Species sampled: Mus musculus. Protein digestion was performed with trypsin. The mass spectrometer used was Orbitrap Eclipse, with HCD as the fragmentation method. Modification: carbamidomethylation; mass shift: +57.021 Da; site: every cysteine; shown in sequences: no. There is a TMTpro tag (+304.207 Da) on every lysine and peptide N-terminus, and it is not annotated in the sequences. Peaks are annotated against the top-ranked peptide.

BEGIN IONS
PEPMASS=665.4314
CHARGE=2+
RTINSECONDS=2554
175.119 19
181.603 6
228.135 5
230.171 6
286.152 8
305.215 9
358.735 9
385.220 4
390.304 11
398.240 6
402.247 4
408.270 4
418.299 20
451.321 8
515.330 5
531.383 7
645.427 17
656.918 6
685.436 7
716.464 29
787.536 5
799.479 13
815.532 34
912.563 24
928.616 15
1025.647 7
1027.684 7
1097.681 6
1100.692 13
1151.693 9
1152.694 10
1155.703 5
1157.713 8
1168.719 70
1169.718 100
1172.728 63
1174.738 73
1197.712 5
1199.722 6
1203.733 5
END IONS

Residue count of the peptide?
Peptide length = 9 residues.

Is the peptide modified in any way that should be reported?
No reportable modification.

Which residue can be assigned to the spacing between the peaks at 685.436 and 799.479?
Between the peaks lies a gap of 114.043, matching asparagine (N), for which the residue mass is 114.043.

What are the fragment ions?
175.119 y1 | 286.152 y2-17 | 305.215 intact tag | 385.220 y3-17 | 390.304 a1 | 398.240 internal LNAV | 402.247 y3 | 418.299 b1 | 515.330 y4 | 531.383 b2 | 645.427 b3 | 656.918 precursor-17^2 | 685.436 y6 | 716.464 b4 | 787.536 a5 | 799.479 y7 | 815.532 b5 | 912.563 y8 | 928.616 b6 | 1027.684 b7

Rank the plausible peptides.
{"LLNAVIVQR": "99%"}

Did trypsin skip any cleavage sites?
No, none.

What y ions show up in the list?
y1, y3, y4, y6, y7 and y8.